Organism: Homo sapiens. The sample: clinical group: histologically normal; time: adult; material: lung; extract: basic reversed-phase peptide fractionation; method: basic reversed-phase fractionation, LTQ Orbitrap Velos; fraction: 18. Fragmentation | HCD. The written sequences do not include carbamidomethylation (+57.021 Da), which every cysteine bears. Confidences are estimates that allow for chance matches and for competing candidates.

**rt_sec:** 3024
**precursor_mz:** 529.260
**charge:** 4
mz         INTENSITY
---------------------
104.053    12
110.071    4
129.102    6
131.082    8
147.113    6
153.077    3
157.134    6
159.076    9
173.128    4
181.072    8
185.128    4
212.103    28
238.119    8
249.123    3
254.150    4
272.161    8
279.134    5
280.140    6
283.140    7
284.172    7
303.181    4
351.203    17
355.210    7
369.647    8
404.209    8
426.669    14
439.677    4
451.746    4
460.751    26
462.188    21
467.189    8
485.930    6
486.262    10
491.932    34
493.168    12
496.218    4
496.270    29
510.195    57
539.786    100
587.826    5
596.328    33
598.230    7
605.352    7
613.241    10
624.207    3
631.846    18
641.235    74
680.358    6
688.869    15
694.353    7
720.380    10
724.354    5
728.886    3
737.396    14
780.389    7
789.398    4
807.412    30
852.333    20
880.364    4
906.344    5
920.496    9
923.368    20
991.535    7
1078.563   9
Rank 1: [Carbamyl]-HVDDMPNALSALSDLHAHK (0.99)
PTMs: carbamylation on the N-terminus
Calculated monoisotopic mass: 2113.0011 Da
Bonds covered: 16 of 18
Protein match: Hemoglobin subunit alpha (HBA1, P69905)
Precursor neutral mass: 2113.011 Da
Order not fixed by the main ion series: L15-H16
Assigned peaks: 147.113 = y1, 284.172 = y2, 355.210 = y3, 605.352 = y5, 303.181 = y5 2+, 720.380 = y6, 807.412 = y7, 404.209 = y7 2+, 920.496 = y8, 460.751 = y8 2+, 991.535 = y9, 496.270 = y9 2+, 1078.563 = y10, 539.786 = y10 2+, 596.328 = y11 2+, 631.846 = y12 2+, 688.869 = y13 2+, 737.396 = y14 2+, 491.932 = y14 3+, 181.072 = b1, 280.140 = b2, 510.195 = b4, 641.235 = b5, 369.647 = b6 2+, 852.333 = b7, 426.669 = b7 2+, 923.368 = b8, 462.188 = b8 2+, 129.102 = y1-H2O, 789.398 = y7-H2O, 451.746 = y8-H2O 2+, 680.358 = y13-NH3 2+, 728.886 = y14-NH3 2+, 906.344 = b8-NH3, 153.077 = a1, 613.241 = a5, 131.082 = int(SA-CO), 157.134 = int(AL-CO), 159.076 = int(SA), 185.128 = int(AL), 212.103 = int(PN), 254.150 = int(ALS-H2O), 272.161 = int(ALS), 283.140 = int(PNA), 104.053 = immonium M, 110.071 = immonium H